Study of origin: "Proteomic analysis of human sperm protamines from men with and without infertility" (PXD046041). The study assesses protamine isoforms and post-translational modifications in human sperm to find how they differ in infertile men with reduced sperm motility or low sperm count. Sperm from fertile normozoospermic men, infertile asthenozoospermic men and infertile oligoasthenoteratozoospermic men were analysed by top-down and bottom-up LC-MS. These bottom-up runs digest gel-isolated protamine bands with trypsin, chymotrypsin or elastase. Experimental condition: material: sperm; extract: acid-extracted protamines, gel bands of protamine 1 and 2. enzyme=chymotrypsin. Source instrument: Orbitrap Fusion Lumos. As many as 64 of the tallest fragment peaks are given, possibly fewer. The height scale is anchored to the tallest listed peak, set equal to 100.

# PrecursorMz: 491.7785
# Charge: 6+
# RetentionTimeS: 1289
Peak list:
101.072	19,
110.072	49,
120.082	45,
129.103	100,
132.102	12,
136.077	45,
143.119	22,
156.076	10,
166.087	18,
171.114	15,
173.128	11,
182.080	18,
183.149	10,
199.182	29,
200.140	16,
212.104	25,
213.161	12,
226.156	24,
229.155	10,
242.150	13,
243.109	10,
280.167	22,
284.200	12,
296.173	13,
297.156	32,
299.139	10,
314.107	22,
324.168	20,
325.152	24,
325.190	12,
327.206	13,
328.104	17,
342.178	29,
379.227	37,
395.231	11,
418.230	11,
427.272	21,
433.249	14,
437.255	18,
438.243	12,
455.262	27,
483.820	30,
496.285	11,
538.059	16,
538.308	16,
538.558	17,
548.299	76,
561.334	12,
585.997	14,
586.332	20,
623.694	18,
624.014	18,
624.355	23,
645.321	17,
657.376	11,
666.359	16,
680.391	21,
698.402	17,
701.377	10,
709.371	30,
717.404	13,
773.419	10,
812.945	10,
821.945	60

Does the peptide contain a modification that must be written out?
No modifications to list.

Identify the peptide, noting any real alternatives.
QGGVLPNIQAVLLPKKTESHHHKAQSK - firm, 99%

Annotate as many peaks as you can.
561.334 is y(5); 698.402 is y(6); 418.230 is y(7)++; 645.321 is y(11)++; 709.371 is y(12)++; 773.419 is y(13)++; 821.945 is y(14)++; 548.299 is y(14)+++; 585.997 is y(15)+++; 623.694 is y(16)+++; 680.391 is y(18)+++; 243.109 is b(3); 342.178 is b(4); 455.262 is b(5); 666.359 is b(7); 129.103 is y(1)-H2O; 812.945 is y(14)-H2O++; 324.168 is b(4)-H2O; 325.152 is b(4)-NH3; 437.255 is b(5)-H2O; 101.072 is a(1); 427.272 is a(5); 284.200 is int(AVL); 325.190 is int(LPN); 327.206 is int(GGVL); 110.072 is immonium H; 586.332 is y(15)+++ isotope

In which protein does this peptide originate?
Histone H2A type 1-A (H2AC1, Q96QV6), residues 105 to 131.

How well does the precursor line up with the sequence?
Theoretical m/z = 491.7799, thus error = -2.9 ppm.

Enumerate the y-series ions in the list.
y5, y6, y7, y11, y12, y13, y14, y15, y16 and y18.